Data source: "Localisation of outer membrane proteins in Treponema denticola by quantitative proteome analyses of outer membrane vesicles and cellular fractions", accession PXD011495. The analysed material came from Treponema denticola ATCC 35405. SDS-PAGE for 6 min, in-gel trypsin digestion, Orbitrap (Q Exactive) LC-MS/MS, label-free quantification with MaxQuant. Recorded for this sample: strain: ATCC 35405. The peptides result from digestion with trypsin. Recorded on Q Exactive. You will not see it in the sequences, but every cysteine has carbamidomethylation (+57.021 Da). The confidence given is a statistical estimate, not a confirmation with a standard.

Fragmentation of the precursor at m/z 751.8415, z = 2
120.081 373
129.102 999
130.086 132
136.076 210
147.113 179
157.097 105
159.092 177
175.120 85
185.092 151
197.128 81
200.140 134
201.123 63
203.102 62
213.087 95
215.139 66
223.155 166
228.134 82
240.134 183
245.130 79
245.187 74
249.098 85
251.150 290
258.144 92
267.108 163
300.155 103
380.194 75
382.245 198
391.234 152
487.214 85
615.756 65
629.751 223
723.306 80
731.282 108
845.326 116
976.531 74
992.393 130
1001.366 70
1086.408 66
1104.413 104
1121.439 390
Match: KENDEDNFEHLI
Match confidence: high, 99%
Chemical formula: C64H95N17O25
Theoretical neutral mass: 1501.6685 Da
Mass error: -0.0 ppm
Cleavages seen: 7 of 11
From protein: Membrane protein, putative (TDE_0336, Q73QV7)
Protein's organism: Treponema denticola
Neutral mass: 1501.668 Da
Order not fixed by the main ion series: K1-E2, N3-D4, E5-D6
Explained peaks: {"y2 +LI": 245.187, "y3 +H": 382.245, "b2 +KE": 258.144, "b4 +ND": 487.214, "b6 +ED": 731.282, "b7 +N": 845.326, "b8 +F": 992.393, "b9 +E": 1121.439, "b10^2 +H": 629.751, "b2-H2O": 240.134, "b9-NH3": 1104.413, "EHL internal": 380.194, "immonium F": 120.081}